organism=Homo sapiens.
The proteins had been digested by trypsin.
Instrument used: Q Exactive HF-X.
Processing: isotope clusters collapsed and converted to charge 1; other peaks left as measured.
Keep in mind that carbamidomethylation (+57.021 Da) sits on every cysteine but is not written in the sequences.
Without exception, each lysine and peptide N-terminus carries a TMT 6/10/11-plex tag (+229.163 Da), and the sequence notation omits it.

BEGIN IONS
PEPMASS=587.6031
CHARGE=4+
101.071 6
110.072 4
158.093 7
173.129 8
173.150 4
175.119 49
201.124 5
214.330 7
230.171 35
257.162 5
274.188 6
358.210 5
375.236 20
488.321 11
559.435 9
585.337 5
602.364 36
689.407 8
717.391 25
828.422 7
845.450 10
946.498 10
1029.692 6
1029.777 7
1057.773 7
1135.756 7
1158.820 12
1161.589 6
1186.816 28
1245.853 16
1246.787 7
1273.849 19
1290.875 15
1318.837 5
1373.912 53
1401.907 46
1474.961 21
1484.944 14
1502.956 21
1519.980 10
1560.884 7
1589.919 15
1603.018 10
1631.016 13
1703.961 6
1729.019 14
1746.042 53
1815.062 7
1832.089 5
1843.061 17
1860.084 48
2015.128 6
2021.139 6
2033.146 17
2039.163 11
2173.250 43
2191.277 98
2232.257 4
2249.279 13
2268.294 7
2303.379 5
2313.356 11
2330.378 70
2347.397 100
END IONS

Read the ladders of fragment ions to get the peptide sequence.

Neutral precursor mass: 2346.383 Da, from m/z 587.6031 at charge 4+.

y fragments, read from the C-terminus, starting with one water and one proton (19.018):
y1 175.119: +156.101 = R
y2 274.188: +99.069 = V
y3 375.236: +101.048 = T
y4 488.321: +113.085 = L/I
y5 602.364: +114.043 = N
y6 717.391: +115.027 = D
y7 845.450: +128.059 = Q
y8 946.498: +101.048 = T
y10 1161.589: +215.091 = possibly N + T, or Q + S (order not shown)
From the final y ion to the whole peptide (MH+): 1185.80 = an unassigned stretch

With a proton (1.007) as the starting point, the b ladder from the N-terminus reads:
b? 1057.773: +1056.766 = an unassigned stretch
b? 1186.816: +129.043 = E
b? 1273.849: +87.033 = S
b? 1401.907: +128.058 = Q
b? 1502.956: +101.049 = T
b? 1631.016: +128.060 = Q
b? 1746.042: +115.026 = D
b? 1860.084: +114.042 = N

Together the steps give <1056.766>ESQTQDNLTVR, with each open stretch written as its mass. Read L as L or I.

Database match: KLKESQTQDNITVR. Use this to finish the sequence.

(+229.16)-K(+229.16)LK(+229.16) weighs 1056.763, for the gap of 1056.766.
Whole peptide: calculated 2346.384 Da, measured 2346.383.

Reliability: 0.99
Fragment assignments: 101.071 Imm-Q, 158.093 y1-NH3, 173.129 TV-CO internal, 175.119 y1, 201.124 TV internal, 230.171 intact tag, 257.162 y2-NH3, 274.188 y2, 358.210 y3-NH3, 375.236 y3, 488.321 y4, 559.435 a1, 585.337 y5-NH3, 602.364 y5, 717.391 y6, 828.422 y7-NH3, 845.450 y7, 946.498 y8, 1029.777 a3, 1057.773 b3, 1158.820 a4, 1161.589 y10, 1186.816 b4, 1245.853 a5, 1273.849 b5, 1373.912 a6, 1401.907 b6, 1474.961 a7, 1484.944 b7-H2O, 1502.956 b7, 1603.018 a8, 1631.016 b8, 1729.019 b9-NH3, 1746.042 b9, 1832.089 a10, 1843.061 b10-NH3, 1860.084 b10, 2347.397 parent